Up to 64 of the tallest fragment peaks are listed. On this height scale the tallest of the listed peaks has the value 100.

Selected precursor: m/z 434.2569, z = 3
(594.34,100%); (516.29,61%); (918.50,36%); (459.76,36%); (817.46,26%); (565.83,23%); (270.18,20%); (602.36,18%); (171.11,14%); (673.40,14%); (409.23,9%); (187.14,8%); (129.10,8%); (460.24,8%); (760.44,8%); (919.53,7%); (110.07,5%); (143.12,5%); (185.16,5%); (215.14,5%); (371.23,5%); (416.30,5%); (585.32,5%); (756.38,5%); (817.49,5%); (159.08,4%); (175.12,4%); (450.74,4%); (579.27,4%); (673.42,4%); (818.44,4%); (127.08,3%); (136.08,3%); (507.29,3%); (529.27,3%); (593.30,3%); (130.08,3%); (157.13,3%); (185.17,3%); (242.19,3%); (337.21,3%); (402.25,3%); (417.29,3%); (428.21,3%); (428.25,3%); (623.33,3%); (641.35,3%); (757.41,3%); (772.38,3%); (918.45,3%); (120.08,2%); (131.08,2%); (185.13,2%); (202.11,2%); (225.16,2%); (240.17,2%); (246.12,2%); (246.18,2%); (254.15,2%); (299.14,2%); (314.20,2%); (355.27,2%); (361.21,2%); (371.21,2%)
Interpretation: LGVLTGSAGEIRK
Match confidence: confident, 99%
Mods: none; Elemental formula: C56H101N17O18; Monoisotopic mass: 1299.7510 Da; Precursor mass error: -1.7 ppm; Bonds covered: 9 of 12; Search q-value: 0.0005
Interpreted peaks:
* 416.30 = y3 +IRK
* 602.36 = y5 +GE
* 673.40 = y6 +A
* 337.21 = y6(2+)
* 760.44 = y7 +S
* 817.46 = y8 +G
* 409.23 = y8(2+)
* 918.50 = y9 +T
* 459.76 = y9(2+)
* 516.29 = y10(2+) +L
* 565.83 = y11(2+) +V
* 594.34 = y12(2+) +G
* 171.11 = b2 +LG
* 270.18 = b3 +V
* 129.10 = y1-H2O
* 585.32 = y5-NH3
* 507.29 = y10-H2O(2+)
* 143.12 = a2
* 242.19 = a3
* 428.25 = precursor-H2O(3+)
* 187.14 = internal LT-CO
* 215.14 = internal LT
* 314.20 = internal VLT
* 371.23 = internal GVLT

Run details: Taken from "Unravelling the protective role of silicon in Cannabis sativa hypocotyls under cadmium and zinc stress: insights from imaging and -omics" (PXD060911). Sample organism: Cannabis sativa. The sample: material: hypocotyl; treatment: cadmium + silicon. Proteins were subjected to digestion with trypsin. Spectra were acquired by CID fragmentation; the instrument was TripleTOF 6600.